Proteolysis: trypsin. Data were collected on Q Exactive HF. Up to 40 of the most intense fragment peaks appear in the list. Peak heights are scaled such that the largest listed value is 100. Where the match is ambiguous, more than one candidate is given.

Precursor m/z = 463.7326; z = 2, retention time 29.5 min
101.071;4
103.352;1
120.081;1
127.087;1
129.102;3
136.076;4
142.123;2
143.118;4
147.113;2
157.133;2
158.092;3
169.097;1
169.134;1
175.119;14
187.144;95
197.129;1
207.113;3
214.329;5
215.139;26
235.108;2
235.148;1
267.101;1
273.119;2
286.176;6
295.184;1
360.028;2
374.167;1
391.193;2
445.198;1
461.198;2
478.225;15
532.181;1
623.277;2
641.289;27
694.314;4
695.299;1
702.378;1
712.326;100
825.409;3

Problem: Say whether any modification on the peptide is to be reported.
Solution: The answer is no.

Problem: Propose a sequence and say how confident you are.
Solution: TIAYSTDR
Probability correct: 0.99

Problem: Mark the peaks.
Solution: 175.12 [y1], 391.19 [y3], 478.23 [y4], 641.29 [y5], 712.33 [y6], 825.41 [y7], 215.14 [b2], 286.18 [b3], 158.09 [y1-17], 273.12 [y2-17], 374.17 [y3-17], 461.20 [y4-17], 623.28 [y5-18], 694.31 [y6-18], 695.30 [y6-17], 197.13 [b2-18], 187.14 [a2], 207.11 [int. AY-28], 235.11 [int. AY], 136.08 [immonium Y]

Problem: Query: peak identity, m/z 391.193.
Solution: The signal at m/z 391.193 is annotated y3: the last 3 residues (TDR), charge 1+.

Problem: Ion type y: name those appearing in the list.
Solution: y1, y3, y4, y5, y6 and y7.

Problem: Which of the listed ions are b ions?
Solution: b2 and b3.